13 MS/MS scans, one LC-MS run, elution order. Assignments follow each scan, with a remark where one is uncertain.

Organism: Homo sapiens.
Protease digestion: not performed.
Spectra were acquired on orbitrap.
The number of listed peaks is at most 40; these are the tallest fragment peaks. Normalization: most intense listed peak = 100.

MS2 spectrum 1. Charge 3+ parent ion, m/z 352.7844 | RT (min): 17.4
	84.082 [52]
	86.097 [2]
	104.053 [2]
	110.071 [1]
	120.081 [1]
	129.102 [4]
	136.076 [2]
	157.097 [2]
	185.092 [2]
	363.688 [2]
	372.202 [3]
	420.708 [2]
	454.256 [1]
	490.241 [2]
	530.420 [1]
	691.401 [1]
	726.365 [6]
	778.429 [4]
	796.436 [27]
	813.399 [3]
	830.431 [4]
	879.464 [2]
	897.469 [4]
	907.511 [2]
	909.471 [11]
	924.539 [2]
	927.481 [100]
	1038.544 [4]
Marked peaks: none
Matches: none found
Precursor neutral mass: 1055.331 Da

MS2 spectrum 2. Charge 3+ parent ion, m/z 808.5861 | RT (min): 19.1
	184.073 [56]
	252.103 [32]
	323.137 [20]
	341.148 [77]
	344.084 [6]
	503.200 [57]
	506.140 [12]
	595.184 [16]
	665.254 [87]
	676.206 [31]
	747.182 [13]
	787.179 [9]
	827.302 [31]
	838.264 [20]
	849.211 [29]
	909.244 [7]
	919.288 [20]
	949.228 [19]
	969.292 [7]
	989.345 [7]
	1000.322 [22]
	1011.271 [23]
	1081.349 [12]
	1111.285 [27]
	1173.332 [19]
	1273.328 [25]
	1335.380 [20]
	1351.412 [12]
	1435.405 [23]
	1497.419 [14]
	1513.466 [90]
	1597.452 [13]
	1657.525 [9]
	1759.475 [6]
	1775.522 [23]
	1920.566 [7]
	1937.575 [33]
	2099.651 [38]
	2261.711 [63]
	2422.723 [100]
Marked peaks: none
Matches: not identified
Precursor neutral mass: 2422.736 Da

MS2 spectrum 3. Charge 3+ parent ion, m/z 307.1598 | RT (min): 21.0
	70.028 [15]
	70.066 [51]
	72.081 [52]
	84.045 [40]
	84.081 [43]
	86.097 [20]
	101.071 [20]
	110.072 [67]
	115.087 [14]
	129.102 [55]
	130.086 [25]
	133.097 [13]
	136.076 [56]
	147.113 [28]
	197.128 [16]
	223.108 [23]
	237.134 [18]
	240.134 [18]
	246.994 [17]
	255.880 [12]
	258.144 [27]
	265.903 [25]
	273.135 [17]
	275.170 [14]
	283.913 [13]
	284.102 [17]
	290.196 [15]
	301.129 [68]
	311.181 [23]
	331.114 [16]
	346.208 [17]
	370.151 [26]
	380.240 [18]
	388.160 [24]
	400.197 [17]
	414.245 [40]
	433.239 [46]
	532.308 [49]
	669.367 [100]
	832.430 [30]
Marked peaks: imm. V = 72.081, imm. Q-NH3 = 84.045, imm. K-NH3 = 84.081, imm. Q = 101.071, imm. H = 110.072, imm. Y = 136.076, y5-NH3++ = 258.144, a2+ = 273.135, b2+ = 301.129, b3-H2O+ = 370.151, b3+ = 388.160, y4+ = 433.239, y5+ = 532.308
Matches:
1) HYSVAKQS (70%)
Precursor neutral mass: 918.458 Da

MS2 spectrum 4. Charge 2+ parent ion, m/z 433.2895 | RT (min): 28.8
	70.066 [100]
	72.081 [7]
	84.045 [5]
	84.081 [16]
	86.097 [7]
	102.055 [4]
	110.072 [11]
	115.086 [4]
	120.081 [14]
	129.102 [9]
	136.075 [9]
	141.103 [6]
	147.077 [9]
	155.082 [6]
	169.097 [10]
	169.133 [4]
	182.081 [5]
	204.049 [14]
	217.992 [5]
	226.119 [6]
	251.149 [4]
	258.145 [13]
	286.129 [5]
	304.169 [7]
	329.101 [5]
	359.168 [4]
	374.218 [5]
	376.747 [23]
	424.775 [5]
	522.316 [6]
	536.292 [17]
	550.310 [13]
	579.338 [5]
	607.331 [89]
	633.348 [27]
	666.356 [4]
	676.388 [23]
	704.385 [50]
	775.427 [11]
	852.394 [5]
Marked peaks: none
Matches: no reliable match
Precursor neutral mass: 864.564 Da

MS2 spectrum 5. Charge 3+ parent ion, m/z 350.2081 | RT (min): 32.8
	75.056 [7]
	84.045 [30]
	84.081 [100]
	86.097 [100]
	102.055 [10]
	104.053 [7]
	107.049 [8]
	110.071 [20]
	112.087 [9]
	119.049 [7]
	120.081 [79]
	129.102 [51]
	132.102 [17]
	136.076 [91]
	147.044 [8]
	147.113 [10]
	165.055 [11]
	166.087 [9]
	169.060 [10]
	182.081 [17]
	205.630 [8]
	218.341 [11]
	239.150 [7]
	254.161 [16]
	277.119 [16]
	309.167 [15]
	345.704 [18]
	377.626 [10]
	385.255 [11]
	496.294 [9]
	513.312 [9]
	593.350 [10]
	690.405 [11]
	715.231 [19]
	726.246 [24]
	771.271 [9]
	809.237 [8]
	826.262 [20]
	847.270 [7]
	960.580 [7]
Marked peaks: imm. K-NH3 = 84.081, imm. L/I = 86.097, imm. M = 104.053, imm. H = 110.071, imm. R-NH3 = 112.087, y1+ = 132.102, y6++ = 345.704, y4+ = 496.294, y5+ = 593.350, y6+ = 690.405
Matches:
1) KMVPPHRAL (90%)
Monoisotopic mass: 1047.6012 Da; Cleavages seen: 4 of 8; Precursor neutral mass: 1047.602 Da

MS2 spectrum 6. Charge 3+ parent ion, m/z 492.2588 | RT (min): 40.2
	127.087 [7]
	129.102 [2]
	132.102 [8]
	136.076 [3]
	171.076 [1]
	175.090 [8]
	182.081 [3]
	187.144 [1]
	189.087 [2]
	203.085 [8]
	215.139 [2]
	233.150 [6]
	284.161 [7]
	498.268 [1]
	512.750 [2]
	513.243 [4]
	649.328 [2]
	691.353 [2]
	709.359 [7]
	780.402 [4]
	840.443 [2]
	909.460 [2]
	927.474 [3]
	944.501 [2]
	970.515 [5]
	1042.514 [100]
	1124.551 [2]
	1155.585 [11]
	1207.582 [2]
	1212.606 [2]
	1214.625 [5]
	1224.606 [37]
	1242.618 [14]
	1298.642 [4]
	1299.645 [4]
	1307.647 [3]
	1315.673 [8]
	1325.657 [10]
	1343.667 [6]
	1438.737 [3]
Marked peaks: y1+ = 132.102, int(TS-H2O) = 171.076, int(TS) = 189.087, y2-H2O+ = 215.139, y2+ = 233.150, b10-H2O++ = 512.750, b10-NH3++ = 513.243, b8+ = 840.443, b9-H2O+ = 909.460, b9+ = 927.474, b11+ = 1155.585, a12+ = 1214.625, b12-H2O+ = 1224.606, b12+ = 1242.618, a13+ = 1315.673, b13-H2O+ = 1325.657, b13+ = 1343.667
Matches:
1) RPRGGTSQSDISTL (90%)
Monoisotopic mass: 1473.7536 Da; Cleavages seen: 5 of 13; Precursor neutral mass: 1473.755 Da

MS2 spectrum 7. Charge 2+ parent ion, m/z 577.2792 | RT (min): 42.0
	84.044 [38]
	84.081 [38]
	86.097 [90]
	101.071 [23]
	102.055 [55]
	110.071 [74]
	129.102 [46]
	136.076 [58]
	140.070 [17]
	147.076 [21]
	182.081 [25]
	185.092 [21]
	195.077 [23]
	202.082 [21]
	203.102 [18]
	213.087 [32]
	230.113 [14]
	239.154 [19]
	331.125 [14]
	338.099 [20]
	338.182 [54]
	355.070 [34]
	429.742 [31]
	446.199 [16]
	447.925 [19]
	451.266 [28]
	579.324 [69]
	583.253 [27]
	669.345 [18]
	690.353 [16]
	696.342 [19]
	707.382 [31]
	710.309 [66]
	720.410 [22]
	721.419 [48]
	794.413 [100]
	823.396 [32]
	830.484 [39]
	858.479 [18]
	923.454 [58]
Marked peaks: none
Matches: none found
Precursor neutral mass: 1152.544 Da

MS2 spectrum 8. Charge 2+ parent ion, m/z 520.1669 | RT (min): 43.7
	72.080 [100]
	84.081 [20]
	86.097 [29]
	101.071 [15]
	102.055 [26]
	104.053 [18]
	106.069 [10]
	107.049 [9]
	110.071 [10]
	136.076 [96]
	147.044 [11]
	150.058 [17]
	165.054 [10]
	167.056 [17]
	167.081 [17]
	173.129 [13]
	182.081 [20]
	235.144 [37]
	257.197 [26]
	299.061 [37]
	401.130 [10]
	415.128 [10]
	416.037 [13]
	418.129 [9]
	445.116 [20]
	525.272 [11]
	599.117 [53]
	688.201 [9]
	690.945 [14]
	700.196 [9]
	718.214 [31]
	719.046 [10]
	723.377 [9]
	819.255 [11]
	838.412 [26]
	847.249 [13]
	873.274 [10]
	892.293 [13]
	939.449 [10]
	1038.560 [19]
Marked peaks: none
Matches: none found
Precursor neutral mass: 1038.319 Da

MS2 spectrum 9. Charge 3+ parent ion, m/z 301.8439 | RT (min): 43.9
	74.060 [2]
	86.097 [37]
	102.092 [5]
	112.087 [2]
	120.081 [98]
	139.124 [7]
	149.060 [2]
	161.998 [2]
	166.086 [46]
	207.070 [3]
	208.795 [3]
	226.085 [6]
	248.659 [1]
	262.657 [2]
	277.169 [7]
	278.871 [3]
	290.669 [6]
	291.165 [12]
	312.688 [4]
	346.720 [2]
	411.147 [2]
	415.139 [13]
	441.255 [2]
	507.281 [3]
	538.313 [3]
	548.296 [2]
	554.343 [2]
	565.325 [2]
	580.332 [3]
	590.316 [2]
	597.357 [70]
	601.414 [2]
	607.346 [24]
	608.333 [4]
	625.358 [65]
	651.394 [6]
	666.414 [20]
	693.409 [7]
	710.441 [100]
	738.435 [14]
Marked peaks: imm. T = 74.060, imm. L/I = 86.097, imm. R-NH3 = 112.087, imm. F = 120.081, y1+ = 166.086, b5++ = 262.657, b5-NH3+ = 507.281, a6+ = 597.357, b6-H2O+ = 607.346, b6-NH3+ = 608.333, b6+ = 625.358, a7+ = 710.441, b7+ = 738.435
Matches:
1) RPRGGTLF (80%)
Precursor neutral mass: 902.510 Da

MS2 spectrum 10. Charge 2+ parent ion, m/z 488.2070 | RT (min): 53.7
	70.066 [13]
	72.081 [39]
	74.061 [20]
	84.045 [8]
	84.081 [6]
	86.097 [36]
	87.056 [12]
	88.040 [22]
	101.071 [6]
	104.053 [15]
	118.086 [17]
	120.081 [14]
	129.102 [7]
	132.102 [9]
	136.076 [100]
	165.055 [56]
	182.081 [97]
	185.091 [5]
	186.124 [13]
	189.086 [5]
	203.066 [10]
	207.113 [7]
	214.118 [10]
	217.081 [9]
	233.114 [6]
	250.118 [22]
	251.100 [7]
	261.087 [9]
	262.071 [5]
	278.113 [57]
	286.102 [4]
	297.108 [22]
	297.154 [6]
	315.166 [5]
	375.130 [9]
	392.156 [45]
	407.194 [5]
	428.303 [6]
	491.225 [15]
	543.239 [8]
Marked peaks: imm. V = 72.081, imm. T = 74.061, a1+ = 87.056, imm. D = 88.040, imm. Y = 136.076, y1+ = 182.081, int(NV-CO) = 186.124, int(TS) = 189.086, int(SD) = 203.066, int(NV) = 214.118, a2+ = 250.118, b2-NH3+ = 261.087, b2+ = 278.113, y2+ = 297.108, int(NVT-H2O) = 297.154, int(NVT) = 315.166, b3-NH3+ = 375.130, b3+ = 392.156, b4+ = 491.225
Matches:
1) NYNVTSDY (85%)
Monoisotopic mass: 974.3981 Da; Cleavages seen: 5 of 7; Precursor neutral mass: 974.399 Da

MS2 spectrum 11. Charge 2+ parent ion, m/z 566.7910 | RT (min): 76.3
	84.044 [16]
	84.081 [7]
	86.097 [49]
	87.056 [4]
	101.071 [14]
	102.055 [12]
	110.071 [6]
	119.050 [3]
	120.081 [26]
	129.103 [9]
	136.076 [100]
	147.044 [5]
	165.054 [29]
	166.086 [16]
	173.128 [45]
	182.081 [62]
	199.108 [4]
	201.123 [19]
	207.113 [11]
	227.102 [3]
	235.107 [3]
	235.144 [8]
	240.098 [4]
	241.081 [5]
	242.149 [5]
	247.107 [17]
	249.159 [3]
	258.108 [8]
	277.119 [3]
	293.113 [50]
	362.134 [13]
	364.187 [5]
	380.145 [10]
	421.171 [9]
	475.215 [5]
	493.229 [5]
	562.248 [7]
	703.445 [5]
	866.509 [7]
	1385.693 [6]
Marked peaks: none
Matches: unassigned
Precursor neutral mass: 1131.567 Da

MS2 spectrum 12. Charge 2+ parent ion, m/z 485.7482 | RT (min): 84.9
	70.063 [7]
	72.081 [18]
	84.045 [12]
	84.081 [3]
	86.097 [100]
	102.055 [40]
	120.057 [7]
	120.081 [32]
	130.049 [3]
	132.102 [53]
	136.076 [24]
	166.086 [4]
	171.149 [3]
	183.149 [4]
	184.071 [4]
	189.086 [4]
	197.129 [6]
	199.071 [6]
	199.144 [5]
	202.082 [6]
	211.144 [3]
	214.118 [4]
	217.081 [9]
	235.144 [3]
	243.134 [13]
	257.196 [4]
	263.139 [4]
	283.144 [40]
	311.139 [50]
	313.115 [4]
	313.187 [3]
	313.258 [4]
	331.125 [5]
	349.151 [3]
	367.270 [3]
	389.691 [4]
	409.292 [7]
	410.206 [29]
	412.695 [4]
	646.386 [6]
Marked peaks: none
Matches: no confident match
Precursor neutral mass: 969.482 Da

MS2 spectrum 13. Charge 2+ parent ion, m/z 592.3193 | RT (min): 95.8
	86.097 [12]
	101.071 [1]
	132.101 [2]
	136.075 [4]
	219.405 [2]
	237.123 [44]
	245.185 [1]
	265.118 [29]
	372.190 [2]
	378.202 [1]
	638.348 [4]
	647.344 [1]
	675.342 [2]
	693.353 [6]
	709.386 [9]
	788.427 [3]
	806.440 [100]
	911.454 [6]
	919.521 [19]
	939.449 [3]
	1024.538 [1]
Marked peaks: imm. L/I = 86.097, imm. Y = 136.075, a2+ = 237.123, b2+ = 265.118, b3+ = 378.202, b6-H2O+ = 675.342, b6+ = 693.353, b7-H2O+ = 788.427, b7+ = 806.440, y8+ = 919.521
Matches:
1) YTLIDSLVLM[Oxidation] (65%)
Precursor neutral mass: 1182.624 Da